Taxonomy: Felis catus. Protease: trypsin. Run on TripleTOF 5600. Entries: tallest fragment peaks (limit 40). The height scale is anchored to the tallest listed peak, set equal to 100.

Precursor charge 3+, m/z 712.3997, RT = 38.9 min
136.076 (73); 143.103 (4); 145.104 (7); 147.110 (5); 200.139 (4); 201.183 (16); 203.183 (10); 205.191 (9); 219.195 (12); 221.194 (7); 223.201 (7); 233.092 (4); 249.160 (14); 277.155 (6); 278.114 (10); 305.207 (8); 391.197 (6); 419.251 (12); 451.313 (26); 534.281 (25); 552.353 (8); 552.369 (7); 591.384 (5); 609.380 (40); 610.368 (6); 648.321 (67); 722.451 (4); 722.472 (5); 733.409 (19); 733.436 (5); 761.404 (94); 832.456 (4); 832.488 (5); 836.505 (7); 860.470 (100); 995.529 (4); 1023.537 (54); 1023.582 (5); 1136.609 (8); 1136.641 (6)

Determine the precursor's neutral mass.
In daltons, 2134.177, from (m/z − 1.00728) × 3.

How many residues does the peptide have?
13 residues in total.

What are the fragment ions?
451.313 → y1 +K[iTRAQ8plex]
552.369 → y2 +T
609.380 → y3 +G
722.472 → y4 +L
836.505 → y5 +N
419.251 → b1 +[iTRAQ8plex]-N
534.281 → b2 +D
648.321 → b3 +N
761.404 → b4 +L
860.470 → b5 +V
1023.537 → b6 +Y
1136.641 → b7 +I
591.384 → y3-H2O
733.409 → a4
249.160 → YI-CO internal
277.155 → YI internal
278.114 → YN internal
391.197 → IYN internal
136.076 → imm(Y)

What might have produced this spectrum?
[iTRAQ8plex]-NDNLVYIYNLGTK[iTRAQ8plex] (confident, 99%)